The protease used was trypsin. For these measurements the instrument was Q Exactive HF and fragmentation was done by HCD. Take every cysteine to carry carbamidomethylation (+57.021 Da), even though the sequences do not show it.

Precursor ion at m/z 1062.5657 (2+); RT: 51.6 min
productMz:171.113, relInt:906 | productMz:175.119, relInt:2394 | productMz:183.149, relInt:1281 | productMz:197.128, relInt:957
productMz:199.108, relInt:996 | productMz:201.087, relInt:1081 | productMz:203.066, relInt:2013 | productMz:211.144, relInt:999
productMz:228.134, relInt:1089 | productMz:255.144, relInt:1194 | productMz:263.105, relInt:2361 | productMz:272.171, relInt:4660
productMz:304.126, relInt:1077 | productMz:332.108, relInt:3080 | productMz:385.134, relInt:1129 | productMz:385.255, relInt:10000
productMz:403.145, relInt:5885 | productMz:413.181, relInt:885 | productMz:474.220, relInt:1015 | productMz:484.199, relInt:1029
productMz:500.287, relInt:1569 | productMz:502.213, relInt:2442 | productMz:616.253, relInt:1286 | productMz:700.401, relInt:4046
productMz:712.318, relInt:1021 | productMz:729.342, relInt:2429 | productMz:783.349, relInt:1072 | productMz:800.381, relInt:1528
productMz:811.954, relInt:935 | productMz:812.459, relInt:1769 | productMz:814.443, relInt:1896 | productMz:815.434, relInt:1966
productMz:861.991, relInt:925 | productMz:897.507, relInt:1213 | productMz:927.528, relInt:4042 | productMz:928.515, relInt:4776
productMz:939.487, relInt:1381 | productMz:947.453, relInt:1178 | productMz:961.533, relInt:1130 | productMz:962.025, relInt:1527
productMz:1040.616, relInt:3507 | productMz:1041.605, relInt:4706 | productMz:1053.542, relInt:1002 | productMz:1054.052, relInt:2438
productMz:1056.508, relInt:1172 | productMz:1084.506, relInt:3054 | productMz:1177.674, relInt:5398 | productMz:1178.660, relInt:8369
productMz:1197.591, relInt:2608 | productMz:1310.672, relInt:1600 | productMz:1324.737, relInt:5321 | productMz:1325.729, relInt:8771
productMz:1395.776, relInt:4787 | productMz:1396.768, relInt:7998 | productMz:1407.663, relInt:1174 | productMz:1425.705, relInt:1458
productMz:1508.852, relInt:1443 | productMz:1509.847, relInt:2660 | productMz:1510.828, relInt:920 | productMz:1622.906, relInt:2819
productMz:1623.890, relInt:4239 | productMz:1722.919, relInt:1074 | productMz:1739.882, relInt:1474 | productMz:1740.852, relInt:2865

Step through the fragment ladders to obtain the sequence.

Charge 2+ and m/z 1062.5657 put the neutral mass of the precursor at 2123.117 Da.

y ions: C-terminus first, starting mass water plus a proton (19.018):
y1 175.119: +156.101 = R
y2 272.171: +97.052 = P
y3 385.255: +113.084 = L/I
y4 500.287: +115.032 = D
y6 700.401: +200.114 = perhaps L/I + S, or T + V (order unknown)
y7 814.443: +114.042 = N
y8 927.528: +113.085 = L/I
y9 1040.616: +113.088 = L/I
y10 1177.674: +137.058 = H
y11 1324.737: +147.063 = F
y12 1395.776: +71.039 = A
y13 1508.852: +113.076 = L/I
y14 1622.906: +114.054 = N
Step from the final y ion to the whole peptide (MH+): 501.22 = an unassigned stretch

Here is the b series, read from the N-terminus and starting from a proton (1.007):
b2 203.066: +202.059 = perhaps A + M, or D + S (order unknown)
b3 332.108: +129.042 = E
b4 403.145: +71.037 = A
b5 502.213: +99.068 = V
b6 616.253: +114.040 = N
b7 729.342: +113.089 = L/I
b8 800.381: +71.039 = A
b9 947.453: +147.072 = F
b10 1084.506: +137.053 = H
b11 1197.591: +113.085 = L/I
b12 1310.672: +113.081 = L/I

These singly charged ions give only part of the sequence: [gap 202.059]EAVNLAFHLLN[gap 200.114]DLPR. I and L are not distinguished.

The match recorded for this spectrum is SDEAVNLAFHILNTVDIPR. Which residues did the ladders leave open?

SD accounts for the 202.059 gap (calc. 202.059).
TV accounts for the 200.114 gap (calc. 200.116).
Total: 2123.101 Da calculated, 2123.117 Da from the precursor.

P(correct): 90%
Marked peaks: 171.113 = int. AV, 175.119 = y1, 183.149 = int. IP-CO, 201.087 = int. EA, 203.066 = b2, 211.144 = int. IP, 228.134 = int. NL, 255.144 = y2-NH3, 272.171 = y2, 332.108 = b3, 385.134 = b4-H2O, 385.255 = y3, 403.145 = b4, 474.220 = a5, 484.199 = b5-H2O, 500.287 = y4, 502.213 = b5, 616.253 = b6, 700.401 = y6, 712.318 = b7-NH3, 729.342 = b7, 783.349 = b8-NH3, 800.381 = b8, 811.954 = y14^2, 812.459 = y14^2 isotope, 814.443 = y7, 927.528 = y8, 947.453 = b9, 961.533 = y17^2, 1040.616 = y9, 1053.542 = precursor-H2O^2, 1054.052 = precursor-NH3^2, 1056.508 = a10, 1084.506 = b10, 1177.674 = y10, 1197.591 = b11, 1310.672 = b12, 1324.737 = y11, 1395.776 = y12, 1396.768 = y12 isotope, 1508.852 = y13, 1622.906 = y14, 1739.882 = b16